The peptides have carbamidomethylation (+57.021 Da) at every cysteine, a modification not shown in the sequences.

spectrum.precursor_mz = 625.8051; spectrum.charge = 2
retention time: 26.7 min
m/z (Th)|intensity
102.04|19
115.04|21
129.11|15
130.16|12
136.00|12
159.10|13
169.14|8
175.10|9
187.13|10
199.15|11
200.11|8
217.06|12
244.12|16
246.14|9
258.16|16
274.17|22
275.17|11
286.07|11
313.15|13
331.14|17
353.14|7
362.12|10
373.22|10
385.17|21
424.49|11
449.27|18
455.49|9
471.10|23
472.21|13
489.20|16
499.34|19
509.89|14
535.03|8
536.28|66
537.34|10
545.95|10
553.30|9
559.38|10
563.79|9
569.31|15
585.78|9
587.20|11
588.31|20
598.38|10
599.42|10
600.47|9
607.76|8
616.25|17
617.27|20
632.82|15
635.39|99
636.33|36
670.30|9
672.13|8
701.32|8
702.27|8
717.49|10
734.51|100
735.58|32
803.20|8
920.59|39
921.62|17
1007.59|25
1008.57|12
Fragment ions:
y(2): 275.17
y(3): 362.12
y(4): 449.27
y(5): 536.28
y(6): 635.39
y(7): 734.51
y(8): 920.59
y(9): 1007.59
b(2): 115.04
b(3): 244.12
b(4): 331.14
b(6): 616.25
y(1)-H2O: 129.11
y(2)-NH3: 258.16
b(4)-H2O: 313.15
b(6)-H2O: 598.38
a(5): 489.20
a(6) or y(11)-H2O++: 588.31
immonium W: 159.10
y(5) isotope: 537.34
y(6) isotope: 636.33
y(7) isotope: 735.58
y(8) isotope: 921.62
y(9) isotope: 1008.57
Suggested sequence: GGESWVVSSSQK (confident)
Monoisotopic mass: 1249.5939 Da; Matched intensity: 58%; Species: Toxoplasma gondii; Order not fixed by the main ion series: Q11-K12

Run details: Organism(s): Toxoplasma gondii. Cryo-EM structures of the Toxoplasma gondii conoid complexes were determined and conoid proteins identified. Proteomics of isolated conoid preparations (gel-separated, pooled sections) supported protein identification; a single run is deposited. Digest: trypsin. The instrument in this experiment was Orbitrap Eclipse. MS2 resolution: low (0.5 m/z tolerance).